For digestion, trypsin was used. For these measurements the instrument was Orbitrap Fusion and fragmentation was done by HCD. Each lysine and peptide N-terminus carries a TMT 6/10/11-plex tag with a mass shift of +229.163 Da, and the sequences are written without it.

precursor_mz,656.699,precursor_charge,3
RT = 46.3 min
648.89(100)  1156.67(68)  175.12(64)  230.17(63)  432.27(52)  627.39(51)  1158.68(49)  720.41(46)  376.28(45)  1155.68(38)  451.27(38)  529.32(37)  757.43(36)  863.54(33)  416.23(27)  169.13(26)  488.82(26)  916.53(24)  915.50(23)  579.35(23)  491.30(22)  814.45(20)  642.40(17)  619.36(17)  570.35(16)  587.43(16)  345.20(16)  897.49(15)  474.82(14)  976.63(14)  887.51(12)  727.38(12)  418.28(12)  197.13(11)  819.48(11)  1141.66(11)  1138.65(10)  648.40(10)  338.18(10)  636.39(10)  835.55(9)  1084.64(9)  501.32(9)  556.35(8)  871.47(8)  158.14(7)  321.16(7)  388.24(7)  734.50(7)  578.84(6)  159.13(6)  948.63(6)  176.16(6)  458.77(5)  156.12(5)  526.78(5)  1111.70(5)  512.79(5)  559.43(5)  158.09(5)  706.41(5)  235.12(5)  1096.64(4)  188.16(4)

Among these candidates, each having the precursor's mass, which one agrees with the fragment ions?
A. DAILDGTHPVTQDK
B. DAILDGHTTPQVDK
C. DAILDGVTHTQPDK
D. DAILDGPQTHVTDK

Best fit: A
Matching b and y ions: 15 for A, 11 for B, 8 for C and 8 for D.

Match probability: 0.99
Peak annotations: 230.17: whole tag | 720.41: y4 | 376.28: y1 | 529.32: b3 | 757.43: b5 | 416.23: b2 | 916.53: y6 | 915.50: b7 | 491.30: y2 | 814.45: b6 | 642.40: b4 | 619.36: y3 | 345.20: b1 | 897.49: b7-H2O | 887.51: a7 | 819.48: y5 | 501.32: a3 | 388.24: a2 | 458.77: y6++ | 526.78: b8++